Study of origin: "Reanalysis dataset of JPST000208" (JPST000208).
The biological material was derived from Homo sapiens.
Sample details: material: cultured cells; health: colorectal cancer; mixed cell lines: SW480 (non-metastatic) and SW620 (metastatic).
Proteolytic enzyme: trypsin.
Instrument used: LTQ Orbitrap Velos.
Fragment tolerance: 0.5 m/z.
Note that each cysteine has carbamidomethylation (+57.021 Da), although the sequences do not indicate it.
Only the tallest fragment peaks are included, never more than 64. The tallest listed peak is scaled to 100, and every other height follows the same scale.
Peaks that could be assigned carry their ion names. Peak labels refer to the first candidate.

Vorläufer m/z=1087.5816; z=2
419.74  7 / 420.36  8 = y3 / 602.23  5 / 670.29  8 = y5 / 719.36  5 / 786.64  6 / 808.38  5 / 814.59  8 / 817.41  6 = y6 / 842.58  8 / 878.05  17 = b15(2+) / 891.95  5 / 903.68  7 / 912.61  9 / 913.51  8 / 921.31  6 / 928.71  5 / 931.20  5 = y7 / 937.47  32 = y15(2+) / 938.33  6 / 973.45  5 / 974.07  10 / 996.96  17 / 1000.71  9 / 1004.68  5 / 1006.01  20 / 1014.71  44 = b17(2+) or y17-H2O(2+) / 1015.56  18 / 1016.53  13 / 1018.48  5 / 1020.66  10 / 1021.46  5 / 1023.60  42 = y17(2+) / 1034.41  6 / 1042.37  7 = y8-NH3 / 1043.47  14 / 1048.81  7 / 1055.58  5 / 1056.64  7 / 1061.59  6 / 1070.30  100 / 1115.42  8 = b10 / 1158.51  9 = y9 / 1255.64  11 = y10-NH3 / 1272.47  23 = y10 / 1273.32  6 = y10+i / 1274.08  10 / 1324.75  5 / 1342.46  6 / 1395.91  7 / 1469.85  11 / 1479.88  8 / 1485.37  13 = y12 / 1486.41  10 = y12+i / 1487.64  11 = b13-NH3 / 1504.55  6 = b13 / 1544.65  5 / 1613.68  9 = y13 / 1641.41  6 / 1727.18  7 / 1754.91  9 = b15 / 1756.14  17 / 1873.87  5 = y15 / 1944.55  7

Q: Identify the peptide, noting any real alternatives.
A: KTAPYKNVNVQNFHISWK
Certainty: confident, 99%
Alternatives: none in contention

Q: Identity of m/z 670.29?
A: m/z 670.29: y5, the last 5 residues (HISWK), charge 1+.

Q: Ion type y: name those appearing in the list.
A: y3, y5, y6, y7, y9, y10, y12, y13, y15 and y17.

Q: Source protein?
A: Alpha-actinin-4 (ACTN4, O43707), residues 176 to 193.